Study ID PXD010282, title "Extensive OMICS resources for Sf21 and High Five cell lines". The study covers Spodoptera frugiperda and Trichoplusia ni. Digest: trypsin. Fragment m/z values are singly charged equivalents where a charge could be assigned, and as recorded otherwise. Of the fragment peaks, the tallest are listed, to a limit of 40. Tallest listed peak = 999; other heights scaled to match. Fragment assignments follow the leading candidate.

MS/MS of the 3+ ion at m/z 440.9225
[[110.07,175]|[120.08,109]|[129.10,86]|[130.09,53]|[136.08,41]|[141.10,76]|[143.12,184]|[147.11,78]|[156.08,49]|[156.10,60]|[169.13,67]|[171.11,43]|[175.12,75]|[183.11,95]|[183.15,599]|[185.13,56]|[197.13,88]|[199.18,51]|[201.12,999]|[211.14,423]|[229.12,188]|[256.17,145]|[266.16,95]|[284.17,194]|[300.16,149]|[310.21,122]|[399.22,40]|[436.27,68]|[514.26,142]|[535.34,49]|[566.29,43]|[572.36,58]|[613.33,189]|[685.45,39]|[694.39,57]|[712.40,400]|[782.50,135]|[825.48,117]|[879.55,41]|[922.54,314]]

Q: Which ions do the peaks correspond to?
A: 110.07 = Imm-H | 129.10 = y1-H2O | 130.09 = y1-NH3 | 143.12 = internal-AV-CO | 147.11 = y1 | 169.13 = internal-VP-CO | 171.11 = internal-AV | 183.15 = internal-PI-CO | 185.13 = internal-LA | 197.13 = internal-VP | 201.12 = a2 | 211.14 = internal-PI | 229.12 = b2 | 266.16 = y2-H2O | 284.17 = y2 | 300.16 = b3 | 310.21 = internal-VPI | 399.22 = b4 | 514.26 = y4 | 613.33 = y5 | 694.39 = y6-H2O | 712.40 = y6 | 825.48 = y7 | 922.54 = y8

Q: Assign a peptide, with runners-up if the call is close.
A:
1. DLAVPIVVTEHK | 99%

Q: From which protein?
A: SFRICE_009896 (SFRICE_009896, A0A2H1WXX7, Spodoptera frugiperda), residues 848 to 859.

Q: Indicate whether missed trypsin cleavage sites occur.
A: None present.